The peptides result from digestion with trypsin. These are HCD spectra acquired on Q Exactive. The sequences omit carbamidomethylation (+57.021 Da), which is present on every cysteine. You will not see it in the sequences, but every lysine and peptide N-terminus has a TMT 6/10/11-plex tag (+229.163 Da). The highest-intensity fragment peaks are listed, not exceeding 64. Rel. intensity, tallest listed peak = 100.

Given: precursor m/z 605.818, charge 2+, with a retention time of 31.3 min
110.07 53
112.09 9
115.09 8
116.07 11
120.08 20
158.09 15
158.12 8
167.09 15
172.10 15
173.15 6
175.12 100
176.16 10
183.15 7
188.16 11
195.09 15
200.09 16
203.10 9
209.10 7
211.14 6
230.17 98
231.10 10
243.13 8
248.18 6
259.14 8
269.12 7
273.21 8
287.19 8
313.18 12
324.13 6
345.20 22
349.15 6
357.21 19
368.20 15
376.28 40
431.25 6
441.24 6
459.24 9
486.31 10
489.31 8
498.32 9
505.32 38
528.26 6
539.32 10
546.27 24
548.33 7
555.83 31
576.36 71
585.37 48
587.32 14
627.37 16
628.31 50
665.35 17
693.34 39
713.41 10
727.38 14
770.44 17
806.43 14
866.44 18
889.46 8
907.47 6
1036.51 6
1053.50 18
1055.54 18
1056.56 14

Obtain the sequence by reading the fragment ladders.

The precursor appears at m/z 605.818 with charge 2+; its neutral mass is 1209.621 Da.

b fragments, read from the N-terminus, starting with one proton (1.007):
b1 345.20: +344.19 = D with the terminal +229.16
b2 459.24: +114.04 = N
b3 546.27: +87.03 = S
b4 693.34: +147.07 = F
b5 806.43: +113.09 = L/I
b6 907.47: +101.04 = T
b7 1036.51: +129.04 = E
From the last b ion to the whole peptide (MH+, less water): 156.11 = R

Peptide: DNSFITER | calculated mass: 1209.619 Da. Caveat: nothing in these steps tells L from I.

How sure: 0.99
Peak assignments: 112.09 immonium R-17, 120.08 immonium F, 158.09 y(1)-17, 175.12 y(1), 230.17 intact tag, 345.20 b(1), 349.15 int. NSF, 431.25 a(2), 459.24 b(2), 528.26 b(3)-18, 546.27 b(3), 665.35 a(4), 693.34 b(4), 806.43 b(5), 866.44 y(7), 889.46 b(6)-18, 907.47 b(6), 1036.51 b(7)